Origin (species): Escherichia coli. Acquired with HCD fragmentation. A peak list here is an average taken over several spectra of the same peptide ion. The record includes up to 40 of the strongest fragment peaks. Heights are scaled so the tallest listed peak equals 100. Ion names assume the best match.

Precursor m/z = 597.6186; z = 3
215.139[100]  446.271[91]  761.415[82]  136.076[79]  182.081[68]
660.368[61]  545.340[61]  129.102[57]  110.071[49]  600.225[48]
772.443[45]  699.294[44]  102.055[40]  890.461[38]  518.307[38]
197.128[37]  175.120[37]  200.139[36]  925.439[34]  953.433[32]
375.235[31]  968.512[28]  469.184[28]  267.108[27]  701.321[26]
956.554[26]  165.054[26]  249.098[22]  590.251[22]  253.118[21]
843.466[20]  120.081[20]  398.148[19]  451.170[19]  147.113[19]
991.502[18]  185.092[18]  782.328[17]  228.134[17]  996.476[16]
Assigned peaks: [(102.055, "a1"), (110.071, "H immonium"), (175.120, "y1"), (249.098, "b2-H2O"), (267.108, "b2"), (375.235, "y3"), (398.148, "b3"), (446.271, "y4"), (469.184, "b4"), (545.340, "y5"), (600.225, "b5"), (660.368, "y6"), (699.294, "b6"), (761.415, "y7"), (782.328, "b7-H2O"), (890.461, "y8"), (991.502, "y9")]
Sequences that fit: {"EHMAMVTTETDVASLR": 0.99}
Modifications: none; Formula: C73H123N21O27S2; Calculated mass: 1789.8339 Da; Matched intensity: 47%; Cleavages seen: 13 of 15; Protein match: Uncharacterized lipoprotein GfcD (gfcD, P75882); Taxon: Escherichia coli; Residues whose order the peaks leave open: E1-H2, S14-L15